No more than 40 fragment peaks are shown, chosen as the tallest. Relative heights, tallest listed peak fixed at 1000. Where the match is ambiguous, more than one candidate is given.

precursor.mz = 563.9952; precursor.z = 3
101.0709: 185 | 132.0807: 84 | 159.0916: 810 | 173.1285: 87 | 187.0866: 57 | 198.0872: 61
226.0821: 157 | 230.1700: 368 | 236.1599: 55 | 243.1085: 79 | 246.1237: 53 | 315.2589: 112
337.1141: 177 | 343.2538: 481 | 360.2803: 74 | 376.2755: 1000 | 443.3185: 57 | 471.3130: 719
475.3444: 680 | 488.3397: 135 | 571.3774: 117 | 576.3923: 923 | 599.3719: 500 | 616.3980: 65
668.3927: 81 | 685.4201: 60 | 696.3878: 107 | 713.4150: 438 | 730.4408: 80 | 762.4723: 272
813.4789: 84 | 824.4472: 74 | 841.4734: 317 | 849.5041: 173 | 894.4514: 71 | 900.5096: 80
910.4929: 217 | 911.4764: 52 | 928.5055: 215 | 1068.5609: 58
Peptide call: (tmt)-LQQNQSWTVK(tmt)
How sure: 0.99
Mods: a TMT 6/10/11-plex tag on the N-terminus and a TMT 6/10/11-plex tag on K10 | Monoisotopic mass: 1688.9615 Da | From protein: F-box only protein 50 (NCCRP1, Q6ZVX7) | Protein positions: 146-155 | Residues whose order the peaks leave open: none
Explained peaks: y1 +K(tmt) at 376.2755 | y2 +V at 475.3444 | y3 +T at 576.3923 | y4 +W at 762.4723 | y5 +S at 849.5041 | b1 +(tmt)-L at 343.2538 | b2 +Q at 471.3130 | b3 +Q at 599.3719 | b4 +N at 713.4150 | b5 +Q at 841.4734 | b6 +S at 928.5055 | b4-NH3 at 696.3878 | b5-NH3 at 824.4472 | b6-H2O at 910.4929 | b6-NH3 at 911.4764 | a1 at 315.2589 | a2 at 443.3185 | a3 at 571.3774 | a4 at 685.4201 | a5 at 813.4789 | a6 at 900.5096 | internal QN at 243.1085 | imm Q at 101.0709 | imm W at 159.0916 | intact tag at 230.1700

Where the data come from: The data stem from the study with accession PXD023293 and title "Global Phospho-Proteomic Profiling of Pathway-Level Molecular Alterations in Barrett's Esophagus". The analysed material came from Homo sapiens. Sample conditions: material: esophageal biopsy; multiplexed: Barrett's esophagus, paired adjacent normal and non-Barrett's control biopsies. The proteins were cleaved with trypsin. MS instrument: Q Exactive HF-X. Processing: isotope clusters collapsed and converted to charge 1; other peaks left as measured.